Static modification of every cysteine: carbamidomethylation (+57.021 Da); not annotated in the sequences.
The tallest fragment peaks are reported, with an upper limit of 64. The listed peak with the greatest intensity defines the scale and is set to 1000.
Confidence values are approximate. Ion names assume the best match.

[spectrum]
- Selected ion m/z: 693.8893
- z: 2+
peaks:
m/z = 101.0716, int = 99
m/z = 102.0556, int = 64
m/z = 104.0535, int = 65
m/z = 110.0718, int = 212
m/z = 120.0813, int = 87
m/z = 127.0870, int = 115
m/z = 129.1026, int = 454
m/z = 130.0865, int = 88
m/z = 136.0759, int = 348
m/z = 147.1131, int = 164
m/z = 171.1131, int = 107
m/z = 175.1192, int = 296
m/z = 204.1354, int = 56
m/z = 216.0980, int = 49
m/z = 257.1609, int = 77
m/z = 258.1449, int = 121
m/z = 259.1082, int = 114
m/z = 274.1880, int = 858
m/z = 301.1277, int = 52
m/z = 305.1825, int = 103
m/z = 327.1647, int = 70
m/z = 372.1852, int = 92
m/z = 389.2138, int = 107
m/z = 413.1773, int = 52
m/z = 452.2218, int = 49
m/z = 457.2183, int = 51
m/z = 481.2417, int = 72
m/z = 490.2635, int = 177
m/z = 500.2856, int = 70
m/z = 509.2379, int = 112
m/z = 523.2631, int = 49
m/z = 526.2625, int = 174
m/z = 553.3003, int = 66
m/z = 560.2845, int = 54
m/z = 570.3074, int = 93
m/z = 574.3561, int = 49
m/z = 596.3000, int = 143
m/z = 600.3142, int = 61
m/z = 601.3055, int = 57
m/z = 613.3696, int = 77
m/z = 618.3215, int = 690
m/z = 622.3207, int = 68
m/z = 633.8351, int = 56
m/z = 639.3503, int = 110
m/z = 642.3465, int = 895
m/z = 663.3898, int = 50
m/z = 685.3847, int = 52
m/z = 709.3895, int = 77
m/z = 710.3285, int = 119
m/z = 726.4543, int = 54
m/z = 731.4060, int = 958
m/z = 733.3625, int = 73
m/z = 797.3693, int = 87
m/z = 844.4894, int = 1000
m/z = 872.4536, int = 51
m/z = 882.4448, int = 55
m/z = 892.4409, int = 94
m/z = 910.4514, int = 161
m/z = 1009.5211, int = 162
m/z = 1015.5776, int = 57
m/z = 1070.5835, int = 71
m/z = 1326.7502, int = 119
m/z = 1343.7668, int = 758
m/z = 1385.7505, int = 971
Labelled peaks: y1 +R (175.1192); y2 +V (274.1880); y3 +D (389.2138); y4 +T (490.2635); y5 +Q (618.3215); y6 +I (731.4060); y7 +L (844.4894); b2 +LG (171.1131); b3 +S (258.1449); b4 +N (372.1852); y2-NH3 (257.1609); y5-H2O (600.3142); b5-NH3 (526.2625); b6-NH3 (639.3503); Imm-Q (101.0716)
What it could be:
1. LGSNK[Carbamyl]LIQTDVR: 90%
Calculated mass: 1385.7627 Da
Error: +1.0 ppm
Matched intensity: 41%
Bonds covered: 10 of 11
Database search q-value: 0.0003
Order not shown by the fragments: L1-G2

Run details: The sample is from Enterobacter cloacae. Recorded for this sample: strain: ATCC 23355; material: cell lysate; extract: streptavidin enrichment of click-labelled proteins. Protein cleavage by trypsin. The experiment used Q Exactive Plus as its mass spectrometer. Note that fragments of known charge are reported as if singly charged.